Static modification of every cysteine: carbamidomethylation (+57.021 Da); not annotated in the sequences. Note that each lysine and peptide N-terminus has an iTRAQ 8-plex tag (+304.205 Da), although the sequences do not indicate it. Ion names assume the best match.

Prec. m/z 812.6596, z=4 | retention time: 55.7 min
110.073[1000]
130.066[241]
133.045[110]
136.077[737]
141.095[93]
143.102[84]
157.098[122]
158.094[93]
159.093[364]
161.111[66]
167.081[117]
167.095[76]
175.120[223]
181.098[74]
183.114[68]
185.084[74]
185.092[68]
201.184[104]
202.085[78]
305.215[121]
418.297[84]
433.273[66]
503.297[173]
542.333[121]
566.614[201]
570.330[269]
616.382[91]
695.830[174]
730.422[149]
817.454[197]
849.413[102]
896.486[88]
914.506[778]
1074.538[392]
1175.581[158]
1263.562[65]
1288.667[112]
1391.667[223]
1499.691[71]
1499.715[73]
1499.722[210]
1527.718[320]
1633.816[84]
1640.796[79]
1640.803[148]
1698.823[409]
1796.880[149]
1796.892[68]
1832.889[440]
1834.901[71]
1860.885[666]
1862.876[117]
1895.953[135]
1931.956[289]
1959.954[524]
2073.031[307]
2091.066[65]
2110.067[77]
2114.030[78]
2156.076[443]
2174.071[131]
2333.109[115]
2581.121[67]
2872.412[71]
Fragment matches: y1 +R (175.120), y5 (503.297), y6 +L (616.382), y7 +N (730.422), y8 +S (817.454), y9 +P (914.506), y10 +C (1074.538), y11 +T (1175.581), y12 +L (1288.667), b2 +AG (433.273), b3 +H (570.330), b9++ (695.830), b10 +H (1527.718), b11 +L (1640.796), b12++ +G (849.413), b12+++ (566.614), b13 +Y (1860.885), b14 +V (1959.954), b15 +L (2073.031), b16 +T (2174.071), y1-NH3 (158.094), y9-H2O (896.486), b12-CH4SO (1633.816), b13-CH4SO (1796.880), b14-CH4SO (1895.953), b16-H2O (2156.076), a3 (542.333), a10 (1499.722), a13 (1832.889), a14 (1931.956), int(PS-CO) (157.098), int(PS-H2O) (167.081), int(PS) (185.092), int(SN) (202.085), imm H (110.073), imm Y (136.077), imm W (159.093), cleaved tag (305.215)
Interpretation: AGHPFM(+15.99)WNEHLGYVLTCPSNLGTGLR (0.95)
PTMs: oxidation on M6
Bond coverage: 16 of 25
From protein: Creatine kinase M-type (Ckm, P07310)
Location: 267-292
Neutral mass: 3246.609 Da
Order not shown by the fragments: A1-G2, P4-E9, G22-L25

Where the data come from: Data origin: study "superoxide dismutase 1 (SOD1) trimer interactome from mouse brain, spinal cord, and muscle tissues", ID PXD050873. In terms of species, the sample is from Mus musculus. The study seeks proteins that bind SOD1 oligomers (trimers) in mouse tissues. Purified SOD1 proteins were coupled to magnetic beads and used as bait in pull-downs from wild-type mouse brain, spinal cord and skeletal muscle lysates, and bound proteins were identified by mass spectrometry; the runs here cover spinal cord and skeletal muscle pull-downs with two SOD1 mutant baits. Tissue homogenized for total protein; purified SOD1 dimer/trimer proteins covalently linked to magnetic carboxyl beads for pull-down; bound proteins eluted and identified by MALDI TOF/TOF mass spectrometry (5800 TOF/TOF), results processed in Scaffold. The sample: genotype: wild type; material: skeletal muscle; extract: bead-bound proteins from SOD1 pull-down. Digestion: trypsin. For these measurements the instrument was 5800 TOF/TOF.